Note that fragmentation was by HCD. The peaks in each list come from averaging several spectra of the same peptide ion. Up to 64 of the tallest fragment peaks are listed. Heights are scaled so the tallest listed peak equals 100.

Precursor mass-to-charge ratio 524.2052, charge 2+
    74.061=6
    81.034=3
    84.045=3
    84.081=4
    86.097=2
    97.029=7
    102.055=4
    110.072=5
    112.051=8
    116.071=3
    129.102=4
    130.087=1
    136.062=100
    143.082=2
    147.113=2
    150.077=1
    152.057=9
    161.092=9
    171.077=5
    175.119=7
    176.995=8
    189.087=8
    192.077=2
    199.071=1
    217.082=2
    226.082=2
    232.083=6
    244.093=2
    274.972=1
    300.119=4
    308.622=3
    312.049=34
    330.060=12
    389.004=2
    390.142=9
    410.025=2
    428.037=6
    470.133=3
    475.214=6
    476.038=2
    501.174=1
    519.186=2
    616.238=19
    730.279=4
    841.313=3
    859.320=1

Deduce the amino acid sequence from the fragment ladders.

The neutral mass of the precursor (m/z 524.2052, 2+) is 1046.396 Da.

y ladder (C-terminus first), start = water + proton (19.018):
y1 147.113: +128.095 = K
y2 390.142: +243.029 = Y(+79.97)
y3 519.186: +129.044 = E
y4 616.238: +97.052 = P
y5 730.279: +114.041 = N
y6 859.320: +129.041 = E
From: last y ion; to: whole peptide (MH+); difference: 188.08 = a gap, perhaps S + T

That gives [188.08]ENPEY(+79.97)K; these steps do not settle the rest.

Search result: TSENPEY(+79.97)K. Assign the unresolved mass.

188.08 Da is TS, whose residues add up to 188.080.
The whole peptide comes to 1046.396 Da, against 1046.396 measured.

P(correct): 99%
Peak labels:
- y1, 147.113
- y2, 390.142
- y3, 519.186
- y4, 616.238
- y4(2+), 308.622
- y5, 730.279
- y6, 859.320
- b2, 189.087
- y1-H2O, 129.102
- y1-NH3, 130.087
- y3-H2O, 501.174
- y6-H2O, 841.313
- b2-H2O, 171.077
- b3-H2O, 300.119
- a1, 74.061
- a2, 161.092
- prec-H3PO4(2+), 475.214
- PEY(+79.97) internal, 470.133
- Imm-E-H2O, 84.045
- Imm-K-NH3, 84.081
- Imm-E, 102.055